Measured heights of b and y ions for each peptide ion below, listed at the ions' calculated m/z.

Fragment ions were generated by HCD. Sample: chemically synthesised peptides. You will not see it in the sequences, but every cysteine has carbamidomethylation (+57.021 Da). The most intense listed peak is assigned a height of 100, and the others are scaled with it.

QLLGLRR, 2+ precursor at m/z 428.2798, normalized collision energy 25
<pre>
175.119 (100) [y1]
242.150 (50) [b2]
251.166 (3) [y4²⁺]
307.708 (24) [y5²⁺]
331.220 (4) [y2]
355.234 (17) [b3]
364.250 (32) [y6²⁺]
444.304 (4) [y3]
501.326 (57) [y4]
614.410 (96) [y5]
681.441 (55) [b6]
727.494 (11) [y6]
</pre>

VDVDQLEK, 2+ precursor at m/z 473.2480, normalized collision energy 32
<pre>
147.113 (13) [y1]
215.103 (53) [b2]
276.155 (17) [y2]
314.171 (1) [b3]
389.239 (21) [y3]
517.298 (21) [y4]
632.325 (46) [y5]
731.393 (76) [y6]
846.420 (100) [y7]
</pre>

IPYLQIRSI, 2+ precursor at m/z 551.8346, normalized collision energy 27
<pre>
211.144 (7) [b2]
374.207 (7) [b3]
375.235 (3) [y3]
446.766 (2) [y7²⁺]
486.287 (1) [b8²⁺]
487.292 (2) [b4]
488.319 (6) [y4]
495.293 (100) [y8²⁺]
615.350 (2) [b5]
616.378 (15) [y5]
729.462 (21) [y6]
892.525 (27) [y7]
989.578 (18) [y8]
</pre>

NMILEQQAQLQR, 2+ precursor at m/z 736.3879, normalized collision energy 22
<pre>
175.119 (23) [y1]
246.091 (54) [b2]
303.178 (27) [y2]
359.175 (100) [b3]
416.262 (40) [y3]
472.259 (23) [b4]
544.320 (28) [y4]
557.304 (5) [y9²⁺]
601.301 (18) [b5]
613.846 (38) [y10²⁺]
615.357 (38) [y5]
679.366 (5) [y11²⁺]
729.360 (14) [b6]
743.416 (36) [y6]
857.419 (12) [b7]
871.474 (51) [y7]
928.456 (16) [b8]
1000.517 (61) [y8]
1056.514 (11) [b9]
1113.601 (99) [y9]
1169.598 (9) [b10]
1226.685 (25) [y10]
1297.657 (11) [b11]
</pre>

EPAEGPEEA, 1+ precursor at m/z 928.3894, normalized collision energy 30
<pre>
219.098 (6) [y2]
227.103 (72) [b2]
298.140 (14) [b3]
348.140 (5) [y3]
427.182 (48) [b4]
445.193 (100) [y4]
484.204 (40) [b5]
502.214 (65) [y5]
581.257 (6) [b6]
631.257 (19) [y6]
702.294 (7) [y7]
710.299 (13) [b7]
799.347 (16) [y8]
839.342 (16) [b8]
</pre>

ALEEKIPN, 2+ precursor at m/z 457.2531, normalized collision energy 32
<pre>
133.061 (7) [y1]
185.128 (42) [b2]
230.114 (100) [y2]
314.171 (4) [b3]
343.198 (12) [y3]
421.735 (3) [y7²⁺]
443.214 (5) [b4]
471.293 (7) [y4]
571.309 (4) [b5]
600.335 (18) [y5]
684.393 (13) [b6]
729.378 (21) [y6]
</pre>

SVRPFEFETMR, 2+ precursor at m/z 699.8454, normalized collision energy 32
<pre>
175.119 (38) [y1]
187.108 (13) [b2]
306.159 (4) [y2]
343.209 (47) [b3]
407.207 (23) [y3]
432.224 (2) [b7²⁺]
496.745 (3) [b8²⁺]
528.745 (14) [y8²⁺]
536.250 (4) [y4]
547.269 (2) [b9²⁺]
587.330 (3) [b5]
606.795 (8) [y9²⁺]
656.329 (2) [y10²⁺]
683.318 (24) [y5]
716.373 (23) [b6]
812.361 (9) [y6]
863.441 (8) [b7]
959.429 (8) [y7]
992.484 (29) [b8]
1056.482 (100) [y8]
1093.531 (13) [b9]
1224.572 (12) [b10]
</pre>

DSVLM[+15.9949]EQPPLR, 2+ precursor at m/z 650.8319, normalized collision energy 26
<pre>
175.119 (6) [y1]
203.066 (5) [b2]
302.135 (25) [b3]
385.256 (7) [y3]
415.219 (13) [b4]
443.726 (6) [y7²⁺]
482.309 (100) [y4]
500.268 (35) [y8²⁺]
549.802 (10) [y9²⁺]
562.254 (11) [b5]
593.318 (2) [y10²⁺]
610.367 (20) [y5]
691.297 (8) [b6]
739.410 (36) [y6]
819.355 (13) [b7]
886.445 (47) [y7]
916.408 (1) [b8]
999.529 (30) [y8]
1098.598 (2) [y9]
1126.545 (1) [b10]
</pre>

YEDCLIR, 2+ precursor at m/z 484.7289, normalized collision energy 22
<pre>
175.119 (9) [y1]
288.203 (6) [y2]
293.113 (41) [b2]
338.676 (1) [y5²⁺]
401.287 (5) [y3]
408.140 (6) [b3]
561.318 (12) [y4]
568.171 (1) [b4]
676.345 (100) [y5]
681.255 (2) [b5]
794.339 (2) [b6]
805.387 (29) [y6]
</pre>

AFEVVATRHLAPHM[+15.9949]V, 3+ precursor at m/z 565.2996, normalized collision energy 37
<pre>
118.086 (3) [y1]
219.113 (100) [b2]
265.122 (29) [y2]
348.155 (42) [b3]
402.181 (31) [y3]
447.224 (5) [b4]
499.233 (50) [y4]
506.272 (11) [b9²⁺]
539.285 (5) [y9²⁺]
562.814 (2) [b10²⁺]
570.270 (10) [y5]
574.803 (15) [y10²⁺]
598.333 (3) [b11²⁺]
624.338 (26) [y11²⁺]
673.872 (14) [y12²⁺]
683.354 (2) [y6]
738.393 (14) [y13²⁺]
874.478 (3) [b8]
976.515 (2) [y8]
1124.621 (7) [b10]
1148.599 (4) [y10]
1195.658 (2) [b11]
</pre>